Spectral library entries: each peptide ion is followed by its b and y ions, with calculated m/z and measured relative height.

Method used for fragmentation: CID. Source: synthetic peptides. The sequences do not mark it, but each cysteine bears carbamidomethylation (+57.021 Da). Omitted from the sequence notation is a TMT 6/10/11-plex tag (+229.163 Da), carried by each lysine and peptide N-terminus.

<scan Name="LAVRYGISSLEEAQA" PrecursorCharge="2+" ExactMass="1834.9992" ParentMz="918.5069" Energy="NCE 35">
<m_z>343.254 414.291 501.819 513.360 545.335 588.851 645.393 660.320 669.461 709.914 711.865 747.352 774.435 809.954 832.524 834.384 873.983 889.546 1002.630 1089.662 1176.694 1289.778 1323.654 1418.820 1422.722 1493.759 1547.863 1618.900</m_z>
<rel>3 4 1 2 2 3 7 1 4 34 1 3 52 59 3 1 100 5 7 4 3 6 3 7 2 6 6 7</rel>
<assignment>"b1" "b2" "b7^2" "b3" "b8^2" "b9^2" "b10^2" "y6" "b4" "b11^2" "y13^2" "y7" "b12^2" "b13^2" "b5" "y8" "b14^2" "b6" "b7" "b8" "b9" "b10" "y12" "b11" "y13" "y14" "b12" "b13"</assignment>
</scan>

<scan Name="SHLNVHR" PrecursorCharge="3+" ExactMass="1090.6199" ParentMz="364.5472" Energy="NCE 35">
<m_z>175.119 227.634 263.148 284.176 312.178 319.690 341.198 390.732 411.246 454.261 459.261 525.289 567.345</m_z>
<rel>36 18 9 18 27 73 45 9 36 100 27 64 18</rel>
<assignment>"y1" "b2^2" "y4^2" "b3^2" "y2" "y5^2" "b4^2" "b5^2" "y3" "b2" "b6^2" "y4" "b3"</assignment>
</scan>

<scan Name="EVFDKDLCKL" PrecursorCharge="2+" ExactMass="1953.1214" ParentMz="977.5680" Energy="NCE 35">
<m_z>359.213 458.281 489.360 539.321 596.834 605.350 617.883 649.390 675.397 720.377 733.392 748.931 762.474 798.465 877.501 912.021 1077.635 1192.661 1234.759 1305.745 1349.786 1465.776 1496.855 1595.923</m_z>
<rel>12 11 9 2 11 7 96 17 7 85 4 13 100 43 20 64 16 98 66 11 14 6 14 8</rel>
<assignment>"b1" "b2" "y2" "b5^2" "b6^2" "b3" "y6^2" "y3" "y7^2" "b4" "b8^2" "y8^2" "y4" "y9^2" "y5" "b9^2" "b5" "b6" "y6" "b7" "y7" "b8" "y8" "y9"</assignment>
</scan>

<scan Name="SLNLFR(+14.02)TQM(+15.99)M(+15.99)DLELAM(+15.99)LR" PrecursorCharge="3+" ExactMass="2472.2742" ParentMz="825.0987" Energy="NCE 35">
<m_z>804.482 806.905 861.486 927.968</m_z>
<rel>100 2 1 1</rel>
<assignment>"b5" "b11^2" "y7" "b13^2"</assignment>
</scan>

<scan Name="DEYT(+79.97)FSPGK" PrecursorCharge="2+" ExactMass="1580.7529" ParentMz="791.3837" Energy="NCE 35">
<m_z>345.197 376.276 433.297 473.236 474.240 530.350 554.768 617.382 619.289 637.303 764.450 818.317 945.464 965.385 1052.417 1108.528 1149.470 1206.492 1237.570</m_z>
<rel>17 57 15 8 20 100 1 52 5 19 95 2 4 4 14 8 3 8 4</rel>
<assignment>"b1" "y1" "y2" "y6^2" "b2" "y3" "y7^2" "y4" "y8^2" "b3" "y5" "b4" "y6" "b5" "b6" "y7" "b7" "b8" "y8"</assignment>
</scan>

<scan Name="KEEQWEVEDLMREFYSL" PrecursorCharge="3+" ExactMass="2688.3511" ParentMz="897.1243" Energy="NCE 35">
<m_z>358.739 382.197 423.260 473.229 487.290 580.329 587.428 644.851 694.385 701.340 716.471 758.906 814.409 816.419 845.513 858.901 872.962 938.482 945.450 973.572 987.451 1016.532 1058.534 1081.054 1154.588 1159.651 1173.561 1236.120 1279.635 1288.694 1302.604 1387.762 1401.672 1530.714 1631.832 1716.794</m_z>
<rel>5 1 9 7 18 12 2 64 27 1 3 23 15 100 5 2 18 4 12 7 1 8 28 15 40 3 12 32 4 5 13 1 11 5 1 2</rel>
<assignment>"b2^2" "y3" "b3^2" "y7^2" "b4^2" "b5^2" "b1" "b6^2" "b7^2" "y11^2" "b2" "b8^2" "y6" "b9^2" "b3" "y13^2" "b10^2" "b11^2" "y7" "b4" "y15^2" "b12^2" "y8" "b13^2" "b14^2" "b5" "y9" "b15^2" "b16^2" "b6" "y10" "b7" "y11" "y12" "b9" "y13"</assignment>
</scan>

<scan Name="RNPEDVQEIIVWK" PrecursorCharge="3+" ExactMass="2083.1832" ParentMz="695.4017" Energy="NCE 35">
<m_z>250.661 331.215 363.708 376.276 386.271 421.222 470.756 500.314 534.785 562.355 599.307 655.849 661.423 712.391 726.410 761.925 774.508 841.437 854.965 887.592 940.505 1016.634 1068.564 1197.606 1243.761 1310.690 1423.774</m_z>
<rel>1 2 3 17 1 42 3 1 16 71 93 100 53 88 1 76 35 8 12 9 3 4 2 5 9 3 2</rel>
<assignment>"b2^2" "y3^2" "b4^2" "y1" "b1" "b5^2" "b6^2" "b2" "b7^2" "y2" "b8^2" "b9^2" "y3" "b10^2" "b4" "b11^2" "y4" "b5" "b12^2" "y5" "b6" "y6" "b7" "b8" "y8" "b9" "b10"</assignment>
</scan>

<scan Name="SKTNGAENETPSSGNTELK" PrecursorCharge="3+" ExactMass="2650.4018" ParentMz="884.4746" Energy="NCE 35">
<m_z>376.276 445.761 473.790 489.360 509.308 573.830 581.319 618.402 630.851 631.843 674.460 695.372 696.364 719.450 745.896 775.508 794.423 817.907 833.493 837.939 853.426 889.551 890.514 909.965 946.572 966.987 977.547 989.482 1017.609 1064.578 1082.032 1138.574 1146.652 1161.631 1260.695 1262.679 1389.737 1391.722 1490.785 1505.765</m_z>
<rel>12 3 4 15 7 11 20 8 24 12 4 65 15 10 100 1 3 1 7 9 5 1 7 3 1 8 9 1 7 6 8 5 7 53 2 9 4 3 10 2</rel>
<assignment>"y1" "y6^2" "b5^2" "y2" "b6^2" "b7^2" "y9^2" "y3" "b8^2" "y10^2" "b2" "b9^2" "y11^2" "y4" "b10^2" "b3" "b11^2" "y13^2" "y5" "b12^2" "y14^2" "b4" "y6" "b14^2" "b5" "b15^2" "y7" "y17^2" "b6" "y8" "b17^2" "b18^2" "b7" "y9" "b8" "y10" "b9" "y11" "b10" "y12"</assignment>
</scan>

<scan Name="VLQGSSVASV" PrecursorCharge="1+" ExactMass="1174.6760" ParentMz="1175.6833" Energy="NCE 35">
<m_z>329.239 442.323 570.381 627.403 714.435 734.368 801.467 847.452 900.535 971.572 1058.604</m_z>
<rel>2 10 22 10 21 2 46 5 74 100 56</rel>
<assignment>"b1" "b2" "b3" "b4" "b5" "y8" "b6" "y9" "b7" "b8" "b9"</assignment>
</scan>

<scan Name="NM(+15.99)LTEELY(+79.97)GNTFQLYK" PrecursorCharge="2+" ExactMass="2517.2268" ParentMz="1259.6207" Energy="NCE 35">
<m_z>376.276 491.249 539.339 604.333 652.423 705.380 778.392 780.482 834.423 842.913 907.434 927.550 957.958 963.465 1014.500 1028.598 1076.550 1088.018 1142.641 1199.662 1319.579 1376.601 1442.692 1490.644 1555.776 1591.691 1684.818 1738.760 1813.861 1866.818 1914.909 1979.902</m_z>
<rel>44 9 56 21 48 16 2 31 39 2 2 39 5 52 14 42 37 4 22 100 24 11 30 16 29 6 2 5 9 12 19 12</rel>
<assignment>"y1" "b2" "y2" "b3" "y3" "b4" "y10^2" "y4" "b5" "y11^2" "y12^2" "y5" "y13^2" "b6" "y14^2" "y6" "b7" "y15^2" "y7" "y8" "b8" "b9" "y9" "b10" "y10" "b11" "y11" "b12" "y12" "b13" "y13" "b14"</assignment>
</scan>

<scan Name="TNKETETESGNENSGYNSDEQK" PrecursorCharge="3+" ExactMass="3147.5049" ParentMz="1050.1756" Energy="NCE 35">
<m_z>331.218 376.276 445.261 466.284 504.334 516.808 581.329 631.853 633.377 685.823 696.375 739.891 748.404 750.344 768.401 802.519 825.423 835.436 879.392 889.944 931.561 943.914 946.966 949.479 990.482 994.438 1018.992 1032.609 1100.524 1109.483 1112.542 1157.545 1161.652 1169.564 1201.061 1256.596 1258.575 1262.699 1323.096 1352.633 1370.639 1387.125 1391.742 1409.654 1478.774 1499.681 1535.795 1613.724 1649.838 1670.745 1757.778 1778.881 1886.820 1892.924 1987.868</m_z>
<rel>1 12 2 12 17 3 28 11 54 4 40 9 21 1 8 6 38 43 5 64 13 9 41 50 46 3 25 43 50 2 19 55 18 39 12 39 100 8 21 11 37 22 23 6 23 8 7 4 6 7 10 4 1 3 6</rel>
<assignment>"b1" "y1" "b2" "b4^2" "y2" "b5^2" "b6^2" "b7^2" "y3" "y10^2" "b8^2" "b9^2" "y4" "y11^2" "b10^2" "b3" "b11^2" "y5" "y14^2" "b12^2" "b4" "y15^2" "b13^2" "y6" "b14^2" "y16^2" "b15^2" "b5" "b16^2" "y18^2" "y7" "b17^2" "b6" "y8" "b18^2" "y9" "b19^2" "b7" "b20^2" "y20^2" "y10" "b21^2" "b8" "y21^2" "b9" "y11" "b10" "y12" "b11" "y13" "y14" "b12" "y15" "b13" "y16"</assignment>
</scan>